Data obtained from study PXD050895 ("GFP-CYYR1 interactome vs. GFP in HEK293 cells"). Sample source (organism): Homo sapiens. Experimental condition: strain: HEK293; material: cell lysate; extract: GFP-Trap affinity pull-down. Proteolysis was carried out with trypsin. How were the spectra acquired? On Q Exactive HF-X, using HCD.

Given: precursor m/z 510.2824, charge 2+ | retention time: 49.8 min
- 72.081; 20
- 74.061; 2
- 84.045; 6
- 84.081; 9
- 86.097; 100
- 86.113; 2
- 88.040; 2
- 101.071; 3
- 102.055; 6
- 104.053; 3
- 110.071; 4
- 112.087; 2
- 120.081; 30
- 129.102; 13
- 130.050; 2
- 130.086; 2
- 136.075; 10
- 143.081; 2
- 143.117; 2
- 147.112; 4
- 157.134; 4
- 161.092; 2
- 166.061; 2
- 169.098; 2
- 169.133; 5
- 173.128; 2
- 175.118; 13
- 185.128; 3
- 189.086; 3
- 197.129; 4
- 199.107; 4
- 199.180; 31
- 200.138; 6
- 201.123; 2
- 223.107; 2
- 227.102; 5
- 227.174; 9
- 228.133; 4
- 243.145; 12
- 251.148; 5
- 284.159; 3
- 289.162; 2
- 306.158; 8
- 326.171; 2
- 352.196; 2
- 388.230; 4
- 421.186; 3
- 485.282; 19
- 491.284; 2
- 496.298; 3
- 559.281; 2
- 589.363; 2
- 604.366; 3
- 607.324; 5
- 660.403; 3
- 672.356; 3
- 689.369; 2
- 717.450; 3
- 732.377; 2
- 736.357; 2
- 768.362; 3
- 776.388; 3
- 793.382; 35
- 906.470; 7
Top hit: ILGETSLMR (prob. 0.99)
Modified residues: none
Formula: C43H78N12O14S
Theoretical neutral mass: 1018.5481 Da
Mass error: +2.1 ppm
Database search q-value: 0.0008
Protein match: Serine/threonine-protein kinase Chk2 (CHEK2, O96017)
Protein positions: 374-382
Taxon: Homo sapiens
Measured neutral mass: 1018.550 Da
Labelled peaks: 175.12 is y1 | 306.16 is y2 | 607.32 is y5 | 736.36 is y6 | 793.38 is y7 | 906.47 is y8 | 227.17 is b2 | 199.18 is a2 | 161.09 is int. TS-CO | 173.13 is int. SL-CO | 189.09 is int. TS | 201.12 is int. SL | 74.06 is T immonium | 84.05 is E-H2O immonium | 86.10 is L/I immonium | 102.06 is E immonium | 104.05 is M immonium | 112.09 is R-NH3 immonium